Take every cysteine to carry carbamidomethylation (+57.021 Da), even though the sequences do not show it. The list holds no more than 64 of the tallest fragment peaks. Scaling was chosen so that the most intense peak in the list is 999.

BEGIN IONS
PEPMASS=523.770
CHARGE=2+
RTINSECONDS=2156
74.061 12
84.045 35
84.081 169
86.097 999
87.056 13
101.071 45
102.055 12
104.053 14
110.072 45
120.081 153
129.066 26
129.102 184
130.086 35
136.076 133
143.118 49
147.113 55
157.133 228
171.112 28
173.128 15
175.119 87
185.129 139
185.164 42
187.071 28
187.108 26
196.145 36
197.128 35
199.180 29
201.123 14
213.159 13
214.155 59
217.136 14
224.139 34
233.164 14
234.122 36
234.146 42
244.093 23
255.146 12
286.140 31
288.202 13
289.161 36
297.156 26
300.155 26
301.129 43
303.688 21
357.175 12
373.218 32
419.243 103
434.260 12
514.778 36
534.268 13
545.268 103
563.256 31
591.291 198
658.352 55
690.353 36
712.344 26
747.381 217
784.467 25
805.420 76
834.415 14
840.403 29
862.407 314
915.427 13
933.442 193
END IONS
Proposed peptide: IADGVGDIMR
Estimated confidence: 0.70
Other candidates: IADGVGDLMR, 0.30
Assignments for the first candidate: 86.097 [imm(L/I)], 104.053 [imm(M)], 157.133 [a2+], 175.119 [y1+], 185.129 [b2+], 187.071 [int(AD)], 244.093 [int(ADG)], 286.140 [int(GDI)], 300.155 [b3+], 357.175 [b4+], 419.243 [y3+], 534.268 [y4+], 591.291 [y5+], 690.353 [y6+], 747.381 [y7+], 862.407 [y8+], 915.427 [y9-H2O+], 933.442 [y9+]
Likely co-fragmented peptide: QLFIGDTPR (2+, m/z 523.78): 373.218 [y3+], 545.268 [y5+], 658.352 [y6+], 805.420 [y7+]

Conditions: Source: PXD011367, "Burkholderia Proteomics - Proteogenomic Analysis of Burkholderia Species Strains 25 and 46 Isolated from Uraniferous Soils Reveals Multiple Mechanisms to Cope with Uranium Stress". Source organism: Burkholderia sp. H5.7(2011). Cell pellets lysed in SDS buffer with freeze-thaw and bead beating; SDS-PAGE lanes cut into four sections, in-gel trypsin digestion; nanoLC C18 60 min gradient, Q Exactive HF data-dependent MS/MS; three technical replicates. The sample: strain: SRS-46; genome: SAMN08567954; material: cells; treatment: uranyl nitrate; dose: 1000 µM uranium; time: 1 day; medium: 4 M medium with 0.04% yeast extract. The protease here was trypsin.